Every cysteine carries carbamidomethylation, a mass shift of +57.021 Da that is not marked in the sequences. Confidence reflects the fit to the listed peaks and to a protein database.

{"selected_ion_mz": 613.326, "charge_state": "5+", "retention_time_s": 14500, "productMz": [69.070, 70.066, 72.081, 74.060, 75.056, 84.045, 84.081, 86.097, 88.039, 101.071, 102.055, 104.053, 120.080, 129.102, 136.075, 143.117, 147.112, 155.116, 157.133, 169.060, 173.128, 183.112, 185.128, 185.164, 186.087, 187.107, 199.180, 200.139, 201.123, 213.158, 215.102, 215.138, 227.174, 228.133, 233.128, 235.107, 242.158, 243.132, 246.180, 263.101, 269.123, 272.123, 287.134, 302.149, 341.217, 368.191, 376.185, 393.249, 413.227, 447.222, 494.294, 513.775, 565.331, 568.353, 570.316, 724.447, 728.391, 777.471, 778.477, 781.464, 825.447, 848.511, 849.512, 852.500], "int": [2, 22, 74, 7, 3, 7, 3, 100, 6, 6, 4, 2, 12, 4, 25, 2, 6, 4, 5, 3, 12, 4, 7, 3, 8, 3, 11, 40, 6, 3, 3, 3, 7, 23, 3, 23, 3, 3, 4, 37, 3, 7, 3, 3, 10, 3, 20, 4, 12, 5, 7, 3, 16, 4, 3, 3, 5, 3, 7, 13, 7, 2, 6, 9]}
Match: NIILEEGKEILVGDVGQTVDDPYATFVK (confidence 0.90)
Calculated monoisotopic mass: 3061.5859 Da
Explained intensity: 77%
Bond coverage: 11 of 27
Protein's organism: Homo sapiens
Neutral mass: 3061.594 Da
Residues the ladder does not order: N1-I2, L4-E9, L11-D21
Annotation: 70.066 imm. P, 72.081 imm. V, 74.060 y1++, 84.045 imm. E-H2O, 84.081 imm. K-NH3, 86.097 imm. L/I, 88.039 imm. D, 101.071 imm. Q, 102.055 imm. E, 120.080 imm. F, 129.102 y1-H2O, 136.075 imm. Y, 147.112 y1, 173.128 int. TV-CO, 183.112 int. TV-H2O, 185.164 int. LV-CO, 186.087 int. GQ, 187.107 int. DV-CO, 199.180 int. II-CO, 200.139 a2, 201.123 int. TV, 213.158 int. LV, 215.102 int. DV, 215.138 int. LE-CO, 227.174 int. II, 228.133 b2, 235.107 int. YA, 243.132 int. LE, 246.180 y2, 269.123 int. GQT-H2O, 272.123 int. VGD, 287.134 int. GQT, 341.217 b3, 393.249 y3, 413.227 y7++, 494.294 y4, 513.775 b9++, 565.331 y5, 570.316 b10++, 728.391 y6, 825.447 y7

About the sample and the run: The sample derives from Homo sapiens. Sample details: strain: U2OS; material: cells; method: SILAC labelling, Q Exactive. For digestion, trypsin was used. The data were collected using HCD fragmentation.